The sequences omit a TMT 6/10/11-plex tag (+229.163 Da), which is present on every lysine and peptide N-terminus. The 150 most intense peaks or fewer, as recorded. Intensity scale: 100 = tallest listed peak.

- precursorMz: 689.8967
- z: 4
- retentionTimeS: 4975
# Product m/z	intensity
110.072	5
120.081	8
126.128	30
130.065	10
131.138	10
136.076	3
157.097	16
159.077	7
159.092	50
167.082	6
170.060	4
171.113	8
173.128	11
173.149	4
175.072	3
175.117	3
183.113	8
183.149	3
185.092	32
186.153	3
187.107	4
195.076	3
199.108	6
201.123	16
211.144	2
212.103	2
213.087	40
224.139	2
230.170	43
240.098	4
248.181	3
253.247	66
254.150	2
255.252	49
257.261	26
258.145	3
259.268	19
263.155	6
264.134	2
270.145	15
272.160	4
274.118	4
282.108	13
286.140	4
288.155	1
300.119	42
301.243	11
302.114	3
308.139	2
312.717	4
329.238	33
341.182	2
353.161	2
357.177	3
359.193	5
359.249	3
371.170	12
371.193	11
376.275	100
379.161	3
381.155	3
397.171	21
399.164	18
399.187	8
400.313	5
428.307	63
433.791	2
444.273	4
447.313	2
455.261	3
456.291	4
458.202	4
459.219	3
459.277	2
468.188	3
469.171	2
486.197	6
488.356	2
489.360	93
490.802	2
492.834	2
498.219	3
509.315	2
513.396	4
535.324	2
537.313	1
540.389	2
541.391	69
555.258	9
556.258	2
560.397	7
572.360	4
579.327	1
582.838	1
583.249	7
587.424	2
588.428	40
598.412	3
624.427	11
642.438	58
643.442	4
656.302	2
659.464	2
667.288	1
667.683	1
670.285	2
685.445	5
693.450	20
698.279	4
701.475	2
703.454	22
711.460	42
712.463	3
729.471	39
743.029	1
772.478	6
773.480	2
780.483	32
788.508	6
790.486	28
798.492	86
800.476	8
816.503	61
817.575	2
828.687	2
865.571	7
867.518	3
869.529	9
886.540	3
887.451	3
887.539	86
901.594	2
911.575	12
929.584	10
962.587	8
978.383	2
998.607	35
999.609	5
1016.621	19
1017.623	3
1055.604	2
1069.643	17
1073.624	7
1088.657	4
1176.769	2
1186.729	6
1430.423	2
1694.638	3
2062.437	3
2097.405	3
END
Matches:
#1 VVITSSISAVTPSPDWPSDVIK (prob. 99%)
Chemical formula: C120[13C]8H208N26[15N]2O38 | Monoisotopic mass: 2755.5413 Da | Precursor error: +5.9 ppm | Matched intensity: 77% | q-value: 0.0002 | From protein: NAD-dependent epimerase/dehydratase domain-containing protein (KIW84_063590, A0A9D4W9Y0) | Residues: 142-163
Assignments:
376.275	y1
489.360	y2
588.428	y3
703.454	y4
790.486	y5
887.539	y6
444.273	y6++
1073.624	y7
537.313	y7++
329.238	b1
428.307	b2
541.391	b3
642.438	b4
729.471	b5
816.503	b6
929.584	b7
1016.621	b8
1186.729	b10
359.249	y1-NH3
685.445	y4-H2O
772.478	y5-H2O
869.529	y6-H2O
1055.604	y7-H2O
624.427	b4-H2O
711.460	b5-H2O
798.492	b6-H2O
911.575	b7-H2O
998.607	b8-H2O
1069.643	b9-H2O
301.243	a1
400.313	a2
513.396	a3
701.475	a5
788.508	a6
901.594	a7
157.097	PS-CO internal
159.077	SA internal
167.082	PS-H2O internal
171.113	AV internal
173.128	SI-CO internal
175.072	SS internal
183.113	SI-H2O internal
185.092	PS internal
199.108	TP internal
201.123	SI internal
213.087	PD internal
254.150	ISA-H2O internal
258.145	SAV internal
270.145	SSI-H2O internal
272.160	ISA internal
274.118	DW-CO internal
282.108	SPD-H2O internal
286.140	TPS internal
288.155	SSI internal
300.119	SPD internal
302.114	DW internal
353.161	WPS-H2O internal
359.193	SISA internal
371.170	WPS internal
397.171	PSPD internal
399.164	PDW internal
399.187	PSDV internal
486.197	SPDW internal
583.249	PSPDW internal
698.279	PDWPSD internal
159.092	Imm-W
230.170	cleaved tag
126.128	reporter
131.138	reporter
643.442	b4 isotope
712.463	b5-H2O isotope
773.480	y5-H2O isotope
999.609	b8-H2O isotope
1017.623	b8 isotope

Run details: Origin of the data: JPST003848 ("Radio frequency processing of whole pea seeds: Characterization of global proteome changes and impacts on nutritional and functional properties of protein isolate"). organism=Lathyrus oleraceus subsp. oleraceus. Sample conditions: material: seed protein isolate. The proteins were cleaved with trypsin. MS instrument: Q Exactive.